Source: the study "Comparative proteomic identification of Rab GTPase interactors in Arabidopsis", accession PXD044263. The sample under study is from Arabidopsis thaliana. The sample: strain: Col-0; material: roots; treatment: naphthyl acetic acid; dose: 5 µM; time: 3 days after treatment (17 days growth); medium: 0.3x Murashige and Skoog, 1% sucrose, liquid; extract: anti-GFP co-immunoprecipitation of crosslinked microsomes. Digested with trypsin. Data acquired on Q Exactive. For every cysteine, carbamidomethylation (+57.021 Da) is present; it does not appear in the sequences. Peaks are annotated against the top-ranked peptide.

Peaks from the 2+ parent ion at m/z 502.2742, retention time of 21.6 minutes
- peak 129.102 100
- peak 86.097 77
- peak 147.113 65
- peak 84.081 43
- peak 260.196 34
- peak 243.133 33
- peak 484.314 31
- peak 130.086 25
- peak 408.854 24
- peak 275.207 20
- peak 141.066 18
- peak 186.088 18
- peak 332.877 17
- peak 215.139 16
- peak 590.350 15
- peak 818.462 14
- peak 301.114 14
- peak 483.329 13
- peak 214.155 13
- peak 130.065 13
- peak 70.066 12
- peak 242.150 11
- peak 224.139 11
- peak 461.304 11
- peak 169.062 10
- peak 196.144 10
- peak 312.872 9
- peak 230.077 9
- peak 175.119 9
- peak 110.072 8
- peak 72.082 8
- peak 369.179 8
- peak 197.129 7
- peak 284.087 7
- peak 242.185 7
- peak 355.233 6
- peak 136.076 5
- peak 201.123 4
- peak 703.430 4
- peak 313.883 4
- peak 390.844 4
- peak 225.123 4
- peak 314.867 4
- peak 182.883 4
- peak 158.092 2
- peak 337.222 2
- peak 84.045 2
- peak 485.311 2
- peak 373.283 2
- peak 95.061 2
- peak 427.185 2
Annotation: Imm-V at 72.082; Imm-E-H2O at 84.045; Imm-K-NH3 at 84.081; Imm-L/I at 86.097; y1-H2O at 129.102; y1-NH3 at 130.086; y1 at 147.113; a2 at 158.092; b2-NH3 at 169.062; b2 at 186.088; y2 at 275.207; b3-NH3 at 284.087; b3 at 301.114; y4 at 461.304; y5 at 590.350; y6 at 703.430; y7 at 818.462
ID: ANDLESVKK
Posterior probability: 0.99
Other possibilities: none
PTMs: none
Molecular formula: C42H74N12O16
Monoisotopic mass: 1002.5346 Da
Matched intensity: 55%
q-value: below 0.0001
Order not fixed by the main ion series: A1-N2, S6-V7